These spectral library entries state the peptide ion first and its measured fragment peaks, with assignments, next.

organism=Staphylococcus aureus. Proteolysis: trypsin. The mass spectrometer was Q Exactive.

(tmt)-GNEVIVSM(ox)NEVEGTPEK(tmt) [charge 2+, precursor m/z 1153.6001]
• [230.170,27%] (cleaved tag)
• [287.191,3%] (b1)
• [373.239,3%] (a2)
• [376.275,24%] (y1)
• [401.234,6%] (b2)
• [502.282,9%] (a3)
• [505.320,2%] (y2)
• [530.277,35%] (b3)
• [601.349,10%] (a4)
• [602.370,76%] (y3)
• [629.345,49%] (b4)
• [686.391,2%] (y4-NH3)
• [703.418,8%] (y4)
• [714.434,12%] (a5)
• [741.431,2%]
• [742.428,59%] (b5)
• [760.439,26%] (y5)
• [813.502,7%] (a6)
• [841.497,38%] (b6)
• [871.473,4%] (y6-H2O)
• [889.482,15%] (y6)
• [900.535,3%] (a7)
• [910.520,3%] (b7-H2O)
• [928.530,15%] (b7)
• [988.550,9%] (y7)
• [993.557,2%]
• [1011.567,3%] (b8-CH4SO)
• [1042.558,3%]
• [1062.623,2%]
• [1071.595,2%]
• [1089.663,2%]
• [1117.592,4%] (y8)
• [1125.609,4%] (b9-CH4SO)
• [1231.637,6%] (y9)
• [1254.654,10%] (b10-CH4SO)
• [1288.656,3%]
• [1314.672,7%] (y10-CH4SO)
• [1318.649,4%] (b10)
• [1353.722,6%] (b11-CH4SO)
• [1383.691,3%]
• [1401.705,17%] (y11-CH4SO)
• [1417.719,2%] (b11)
• [1420.840,2%]
• [1465.707,5%] (y11)
• [1482.763,9%] (b12-CH4SO)
• [1500.772,12%] (y12-CH4SO)
• [1539.784,3%] (b13-CH4SO)
• [1546.759,2%] (b12)
• [1564.770,3%] (y12)
• [1596.818,2%]
• [1612.834,3%]
• [1613.857,6%] (y13-CH4SO)
• [1622.815,2%]
• [1640.831,7%] (b14-CH4SO)
• [1677.856,2%] (y13)
• [1712.926,2%] (y14-CH4SO)
• [1866.928,2%] (b16-CH4SO)
• [2084.072,3%]
• [2156.158,3%]
• [2171.157,9%]
• [2198.163,6%]
• [2224.184,15%]
• [2242.195,100%]
• [2288.188,4%]
Certainty: confident

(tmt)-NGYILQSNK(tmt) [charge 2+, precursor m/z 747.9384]
• [110.072,3%]
• [173.150,6%]
• [175.157,4%]
• [186.153,4%]
• [188.160,6%]
• [229.166,3%]
• [230.170,100%] (cleaved tag)
• [242.150,2%] (internal LQ)
• [247.197,4%]
• [313.243,4%]
• [316.218,10%] (a1)
• [323.146,2%]
• [330.270,3%]
• [334.176,2%] (internal GYI)
• [335.135,2%]
• [344.213,30%] (b1)
• [373.239,5%] (a2)
• [376.276,29%] (y1)
• [401.235,26%] (b2)
• [473.293,3%] (y2-NH3)
• [490.319,19%] (y2)
• [519.277,2%]
• [536.303,36%] (a3)
• [547.272,3%] (b3-NH3)
• [559.341,3%] (y3-H2O)
• [563.292,2%]
• [564.298,81%] (b3)
• [577.350,47%] (y3)
• [632.360,2%]
• [649.387,16%] (a4)
• [676.391,2%]
• [677.382,63%] (b4)
• [687.398,5%] (y4-H2O)
• [689.440,3%]
• [705.409,39%] (y4)
• [738.933,11%] (precursor-H2O 2+)
• [762.470,6%] (a5)
• [773.438,3%] (b5-NH3)
• [783.456,2%]
• [790.465,41%] (b5)
• [801.465,2%] (y5-NH3)
• [802.523,3%]
• [807.492,7%]
• [818.493,53%] (y5)
• [890.530,6%] (a6)
• [901.497,2%] (b6-NH3)
• [914.552,2%] (y6-NH3)
• [918.524,31%] (b6)
• [931.577,25%] (y6)
• [977.561,2%] (a7)
• [987.545,2%] (b7-H2O)
• [1005.557,10%] (b7)
• [1094.641,8%] (y7)
• [1119.599,9%] (b8)
• [1134.634,2%] (y8-NH3)
• [1137.611,10%]
• [1151.662,19%] (y8)
• [1248.680,4%]
• [1265.706,16%]
• [1319.704,5%]
• [1319.720,9%]
• [1336.743,27%]
• [1449.846,4%]
• [1477.841,43%]
Certainty: confident

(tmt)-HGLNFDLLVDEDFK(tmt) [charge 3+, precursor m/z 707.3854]
• [120.081,6%] (immonium F)
• [185.165,2%]
• [215.102,2%] (internal VD)
• [217.082,1%] (internal DE-CO)
• [230.170,8%] (cleaved tag)
• [245.076,2%] (internal DE)
• [262.118,2%] (internal NF)
• [360.103,1%] (internal DED)
• [367.229,5%] (b1)
• [376.275,12%] (y1)
• [377.145,2%] (internal NFD)
• [424.250,4%] (b2)
• [448.234,2%] (b6-H2O 2+)
• [456.738,3%]
• [509.339,4%] (a3)
• [523.343,22%] (y2)
• [537.334,9%] (b3)
• [623.382,2%] (a4)
• [638.370,11%] (y3)
• [651.376,21%] (b4)
• [749.402,3%] (y4-H2O)
• [753.423,2%]
• [767.412,9%] (y4)
• [770.450,5%] (a5)
• [798.445,7%] (b5)
• [864.428,1%] (y5-H2O)
• [882.439,18%] (y5)
• [896.445,8%] (b6-NH3)
• [912.469,1%]
• [913.471,100%] (b6)
• [980.551,1%]
• [981.507,9%] (y6)
• [998.561,5%] (a7)
• [1026.556,17%] (b7)
• [1094.591,2%] (y7)
• [1111.645,1%] (a8)
• [1139.639,4%] (b8)
Certainty: confident

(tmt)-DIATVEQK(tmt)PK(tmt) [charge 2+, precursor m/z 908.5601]
• [155.126,5%]
• [158.136,5%]
• [173.149,4%]
• [176.160,5%]
• [188.159,4%]
• [230.170,73%] (cleaved tag)
• [248.180,4%]
• [273.212,7%]
• [313.243,6%]
• [345.197,59%] (b1)
• [376.275,11%] (y1)
• [415.796,3%]
• [430.286,18%] (a2)
• [455.318,6%] (y2-H2O)
• [458.281,34%] (b2)
• [473.328,100%] (y2)
• [479.826,9%]
• [486.324,4%] (internal QK(tmt))
• [501.323,5%] (a3)
• [529.318,35%] (b3)
• [586.338,6%]
• [593.882,5%] (y6 2+)
• [602.371,4%] (a4)
• [612.355,10%] (b4-H2O)
• [615.366,4%] (internal EQK(tmt))
• [630.365,33%] (b4)
• [658.402,11%]
• [679.923,8%] (y8 2+)
• [701.439,6%]
• [708.898,18%]
• [711.423,10%] (b5-H2O)
• [714.436,3%] (internal VEQK(tmt))
• [720.926,3%] (b9 2+)
• [793.978,3%]
• [815.483,4%]
• [830.587,20%] (y3)
• [858.474,27%] (b6)
• [875.503,5%]
• [930.560,4%]
• [940.631,4%] (y4-H2O)
• [958.542,3%] (a7)
• [958.642,20%] (y4)
• [986.535,17%] (b7)
• [999.603,5%]
• [1003.562,9%]
• [1069.676,4%] (y5-H2O)
• [1087.687,36%] (y5)
• [1114.627,3%]
• [1185.662,6%]
• [1186.757,13%] (y6)
• [1259.664,3%]
• [1287.802,32%] (y7)
• [1314.798,4%]
• [1315.797,11%] (a8)
• [1343.792,68%] (b8)
• [1358.840,26%] (y8)
• [1417.790,41%]
• [1457.860,19%]
• [1471.923,43%] (y9)
• [1586.950,13%]
• [1640.968,10%]
• [1657.988,36%]
• [1772.074,11%]
• [1798.104,32%]
Certainty: confident

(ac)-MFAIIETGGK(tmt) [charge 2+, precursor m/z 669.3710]
• [110.072,25%]
• [120.081,8%] (immonium F)
• [136.076,5%]
• [146.063,4%] (a1)
• [173.150,2%]
• [174.058,7%] (b1)
• [175.119,5%]
• [176.160,2%]
• [185.129,1%] (internal AI)
• [186.091,1%]
• [188.160,2%]
• [199.180,2%] (internal II-CO)
• [201.103,2%]
• [207.124,1%]
• [227.175,2%] (internal II)
• [229.134,16%]
• [230.170,34%] (cleaved tag)
• [235.119,2%]
• [248.181,8%]
• [257.128,5%]
• [275.121,2%]
• [285.123,3%]
• [293.132,69%] (a2)
• [300.171,4%]
• [303.116,2%] (b2-H2O)
• [321.127,100%] (b2)
• [328.166,10%]
• [329.239,2%]
• [343.255,2%]
• [345.197,6%]
• [364.169,38%] (a3)
• [376.276,14%] (y1)
• [392.164,97%] (b3)
• [413.255,3%]
• [430.286,4%]
• [433.297,14%] (y2)
• [441.251,2%]
• [458.280,3%]
• [463.308,2%]
• [477.254,9%] (a4)
• [490.319,32%] (y3)
• [492.302,1%]
• [505.248,13%] (b4)
• [534.346,1%]
• [573.356,2%] (y4-H2O)
• [575.341,2%]
• [591.367,45%] (y4)
• [593.351,7%]
• [676.385,2%]
• [688.380,6%]
• [694.398,6%]
• [702.398,13%] (y5-H2O)
• [720.409,56%] (y5)
• [730.408,3%]
• [766.427,4%]
• [815.482,4%] (y6-H2O)
• [825.439,2%]
• [833.493,69%] (y6)
• [928.571,2%] (y7-H2O)
• [946.577,26%] (y7)
• [1006.521,2%]
• [1017.616,13%] (y8)
• [1135.562,2%]
• [1179.668,4%]
Certainty: confident